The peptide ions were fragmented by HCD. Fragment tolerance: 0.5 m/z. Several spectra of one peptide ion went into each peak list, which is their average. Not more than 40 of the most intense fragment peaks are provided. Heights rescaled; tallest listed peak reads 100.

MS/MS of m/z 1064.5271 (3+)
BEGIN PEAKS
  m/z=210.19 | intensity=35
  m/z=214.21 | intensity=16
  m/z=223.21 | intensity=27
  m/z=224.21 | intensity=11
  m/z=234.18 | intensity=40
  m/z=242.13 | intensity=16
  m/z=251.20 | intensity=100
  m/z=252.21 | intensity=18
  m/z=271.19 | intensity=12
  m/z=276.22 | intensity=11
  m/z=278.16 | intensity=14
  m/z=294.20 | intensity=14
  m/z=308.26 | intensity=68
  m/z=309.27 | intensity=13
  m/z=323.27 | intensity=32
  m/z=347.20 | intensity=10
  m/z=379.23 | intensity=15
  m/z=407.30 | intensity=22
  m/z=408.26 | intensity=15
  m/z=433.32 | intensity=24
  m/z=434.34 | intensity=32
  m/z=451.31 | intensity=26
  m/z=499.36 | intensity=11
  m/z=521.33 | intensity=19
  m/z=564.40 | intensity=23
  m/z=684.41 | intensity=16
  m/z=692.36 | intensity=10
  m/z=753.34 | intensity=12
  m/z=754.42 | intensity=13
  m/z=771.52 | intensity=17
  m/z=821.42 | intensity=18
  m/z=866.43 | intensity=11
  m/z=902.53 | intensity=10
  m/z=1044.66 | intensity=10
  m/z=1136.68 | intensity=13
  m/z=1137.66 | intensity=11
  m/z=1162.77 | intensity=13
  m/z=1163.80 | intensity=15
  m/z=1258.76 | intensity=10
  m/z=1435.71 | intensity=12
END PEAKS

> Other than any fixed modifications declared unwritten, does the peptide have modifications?
Yes, this peptide carries carbamidomethylation on C12, carbamidomethylation on C18 and a heavy SILAC label on L28.

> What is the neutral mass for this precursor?
3190.559 Da, which is the difference m/z − 1.00728 multiplied by 3.

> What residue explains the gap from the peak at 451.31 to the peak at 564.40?
The match is leucine or isoleucine (L/I): gap 113.09, residue mass 113.08.

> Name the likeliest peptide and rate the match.
IHGVNYSISSAC(cam)ATSAHC(cam)IGNAVEQIQL(+6)GK
Posterior probability: 99%

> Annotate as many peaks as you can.
323.27 (y3), 451.31 (y4), 564.40 (y5), 692.36 (y6), 821.42 (y7), 1162.77 (y11), 251.20 (b2), 308.26 (b3), 407.30 (b4), 521.33 (b5), 684.41 (b6), 771.52 (b7), 1136.68 (b22++), 433.32 (y4-H2O), 434.34 (y4-NH3), 902.53 (y8-H2O), 1258.76 (y12-NH3), 753.34 (b7-H2O), 754.42 (b7-NH3), 223.21 (a2), 866.43 (b8-H2O or y16++)

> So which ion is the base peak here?
The signal at m/z 251.20 is annotated b2: the first 2 residues (IH), charge 1+.

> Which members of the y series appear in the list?
y3, y4, y5, y6, y7 and y11.